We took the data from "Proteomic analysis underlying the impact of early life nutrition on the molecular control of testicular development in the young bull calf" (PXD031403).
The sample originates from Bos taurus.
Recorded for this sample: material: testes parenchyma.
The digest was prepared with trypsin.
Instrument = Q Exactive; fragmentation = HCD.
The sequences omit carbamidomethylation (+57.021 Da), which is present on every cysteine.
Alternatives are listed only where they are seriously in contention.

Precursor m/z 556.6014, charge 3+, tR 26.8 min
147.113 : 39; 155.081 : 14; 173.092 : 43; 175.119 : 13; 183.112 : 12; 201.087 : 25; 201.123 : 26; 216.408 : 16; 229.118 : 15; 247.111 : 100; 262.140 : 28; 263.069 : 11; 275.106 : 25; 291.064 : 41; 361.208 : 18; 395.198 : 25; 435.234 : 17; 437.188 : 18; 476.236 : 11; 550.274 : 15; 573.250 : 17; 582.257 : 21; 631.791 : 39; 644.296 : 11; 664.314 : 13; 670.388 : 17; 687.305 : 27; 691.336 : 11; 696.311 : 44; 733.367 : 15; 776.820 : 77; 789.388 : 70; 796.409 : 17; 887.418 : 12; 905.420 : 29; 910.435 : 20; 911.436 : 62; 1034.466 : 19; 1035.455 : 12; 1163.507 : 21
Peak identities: y6 789.388, y6²⁺ 395.198, b4 437.188, y3 435.234, b5 550.274, y1 175.119, b6 664.314
Putative IDs:
#1 NHNALNSQPQEPYR 90%
Modifications: none
Chemical formula: C70H106N24O24
Theoretical neutral mass: 1666.7812 Da
Precursor error: +0.7 ppm
Protein's organism: Bos taurus
Residues whose order the peaks leave open: N1-A4, S7-Q8, P9-E11, P12-Y13